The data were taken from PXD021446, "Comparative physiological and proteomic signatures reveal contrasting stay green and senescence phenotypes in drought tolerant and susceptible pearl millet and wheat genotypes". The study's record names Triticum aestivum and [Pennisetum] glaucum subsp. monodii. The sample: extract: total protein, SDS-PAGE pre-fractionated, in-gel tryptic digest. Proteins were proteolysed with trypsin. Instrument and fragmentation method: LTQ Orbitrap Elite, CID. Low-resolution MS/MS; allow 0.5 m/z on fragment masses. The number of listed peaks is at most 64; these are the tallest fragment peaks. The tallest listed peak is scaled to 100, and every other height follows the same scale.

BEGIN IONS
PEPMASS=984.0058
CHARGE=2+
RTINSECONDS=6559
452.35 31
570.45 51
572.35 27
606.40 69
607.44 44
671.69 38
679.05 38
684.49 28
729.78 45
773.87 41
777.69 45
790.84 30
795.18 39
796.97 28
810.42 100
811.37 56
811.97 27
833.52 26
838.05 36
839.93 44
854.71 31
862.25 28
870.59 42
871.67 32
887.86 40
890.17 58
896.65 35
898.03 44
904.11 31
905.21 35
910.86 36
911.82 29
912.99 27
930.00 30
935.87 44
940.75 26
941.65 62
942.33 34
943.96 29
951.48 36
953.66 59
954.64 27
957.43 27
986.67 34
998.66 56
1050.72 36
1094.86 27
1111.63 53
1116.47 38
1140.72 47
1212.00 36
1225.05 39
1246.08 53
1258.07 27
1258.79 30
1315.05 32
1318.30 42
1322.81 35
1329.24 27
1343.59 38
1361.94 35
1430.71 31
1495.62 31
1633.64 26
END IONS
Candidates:
- AADLDIASVLGMGFPK[+43.0058]YR, 0.40
Neutral mass: 1965.997 Da
Assignments: 606.40 [y4] | 810.42 [y6] | 941.65 [y7] | 998.66 [y8] | 1111.63 [y9] | 811.37 [y6 13C]